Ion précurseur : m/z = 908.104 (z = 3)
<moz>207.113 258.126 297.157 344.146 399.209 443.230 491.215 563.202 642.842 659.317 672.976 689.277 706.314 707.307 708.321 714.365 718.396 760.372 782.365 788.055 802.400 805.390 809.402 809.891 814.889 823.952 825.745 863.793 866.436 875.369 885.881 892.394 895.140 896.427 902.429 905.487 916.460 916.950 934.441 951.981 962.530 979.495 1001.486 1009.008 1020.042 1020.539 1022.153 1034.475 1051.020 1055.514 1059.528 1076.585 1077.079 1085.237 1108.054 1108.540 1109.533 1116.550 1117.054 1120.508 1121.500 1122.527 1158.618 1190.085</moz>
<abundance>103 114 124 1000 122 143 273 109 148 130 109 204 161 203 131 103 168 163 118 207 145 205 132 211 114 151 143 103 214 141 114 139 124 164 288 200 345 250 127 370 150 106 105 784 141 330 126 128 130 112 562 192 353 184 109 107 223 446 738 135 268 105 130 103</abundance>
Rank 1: DDLFNTNATIVADLVSAC(cam)AK(cam)NC(cam)PR - 35%
Assigned peaks: 344.146: b3, 1009.008: y18(2+), 1117.054: y20(2+) iso1, 1059.528: y19(2+), 1116.550: y20(2+), 951.981: y17(2+), 916.460: y16(2+), 902.429: parent-NH3(3+), 491.215: b4, 689.277: b6-NH3, 706.314: b6, 802.400: y6, 1120.508: y9, 809.402: y14(2+), 1051.020: y19-NH3(2+), 1190.085: y21(2+)

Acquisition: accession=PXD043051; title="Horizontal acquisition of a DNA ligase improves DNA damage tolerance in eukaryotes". The biological source of the sample is Adineta vaga. Recorded for this sample: material: whole animal soluble protein extract. The proteins had been digested by trypsin. Mass spectrometer: timsTOF Pro.